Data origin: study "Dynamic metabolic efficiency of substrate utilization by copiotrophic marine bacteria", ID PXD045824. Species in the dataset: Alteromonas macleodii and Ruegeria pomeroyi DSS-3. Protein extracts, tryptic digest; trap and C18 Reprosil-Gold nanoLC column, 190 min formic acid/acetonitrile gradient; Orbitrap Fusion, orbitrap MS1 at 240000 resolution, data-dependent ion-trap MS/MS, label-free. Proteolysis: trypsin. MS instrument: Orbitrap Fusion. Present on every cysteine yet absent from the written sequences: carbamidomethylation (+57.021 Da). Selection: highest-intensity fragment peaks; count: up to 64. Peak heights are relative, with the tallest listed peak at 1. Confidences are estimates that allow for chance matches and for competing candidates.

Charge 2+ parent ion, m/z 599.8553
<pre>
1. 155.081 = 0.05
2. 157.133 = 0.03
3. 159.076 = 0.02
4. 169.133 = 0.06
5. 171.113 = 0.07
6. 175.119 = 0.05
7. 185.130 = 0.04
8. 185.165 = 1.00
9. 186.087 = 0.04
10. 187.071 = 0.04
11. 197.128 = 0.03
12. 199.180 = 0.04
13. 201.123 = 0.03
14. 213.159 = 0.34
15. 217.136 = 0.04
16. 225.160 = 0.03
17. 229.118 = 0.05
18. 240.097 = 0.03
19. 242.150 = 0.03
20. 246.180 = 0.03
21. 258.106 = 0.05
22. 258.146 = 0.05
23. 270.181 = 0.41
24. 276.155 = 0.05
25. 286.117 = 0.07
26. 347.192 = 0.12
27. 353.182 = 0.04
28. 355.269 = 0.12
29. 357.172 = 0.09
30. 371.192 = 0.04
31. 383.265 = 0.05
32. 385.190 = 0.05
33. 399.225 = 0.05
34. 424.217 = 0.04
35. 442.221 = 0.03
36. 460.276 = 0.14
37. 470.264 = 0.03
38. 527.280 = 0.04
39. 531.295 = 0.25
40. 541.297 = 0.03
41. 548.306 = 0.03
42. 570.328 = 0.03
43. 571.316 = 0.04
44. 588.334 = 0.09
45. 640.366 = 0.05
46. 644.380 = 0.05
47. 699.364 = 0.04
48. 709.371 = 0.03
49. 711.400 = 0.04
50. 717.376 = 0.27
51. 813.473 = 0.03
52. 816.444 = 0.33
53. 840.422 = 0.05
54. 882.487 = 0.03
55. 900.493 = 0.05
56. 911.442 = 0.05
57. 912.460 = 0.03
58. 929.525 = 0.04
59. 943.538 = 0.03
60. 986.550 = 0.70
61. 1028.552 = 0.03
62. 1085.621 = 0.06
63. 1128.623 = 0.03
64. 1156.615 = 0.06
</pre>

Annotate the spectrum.
171.113 GL internal, 185.165 a2+, 201.123 VE-CO internal, 213.159 b2+, 229.118 VE internal, 240.097 EQ-H2O internal, 242.150 QL internal, 258.106 EQ internal, 258.146 y2-H2O+, 270.181 b3+, 276.155 y2+, 347.192 y3+, 353.182 EQL-H2O internal, 355.269 a4+, 371.192 EQL internal, 383.265 b4+, 399.225 GLVE internal, 460.276 y4+, 570.328 y5-H2O+, 588.334 y5+, 699.364 y6-H2O+, 717.376 y6+, 816.444 y7+, 929.525 y8+, 986.550 y9+, 1085.621 y10+

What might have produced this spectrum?
LVGLVEQLAEK
How sure: 99%
Probably co-isolated: IMLRELGSAGQIPGMVK (3+, m/z 600.67): 246.180 y2+, 531.295 y5+, 644.380 y6+, 900.493 b8+, 1028.552 b10+, 1156.615 b11+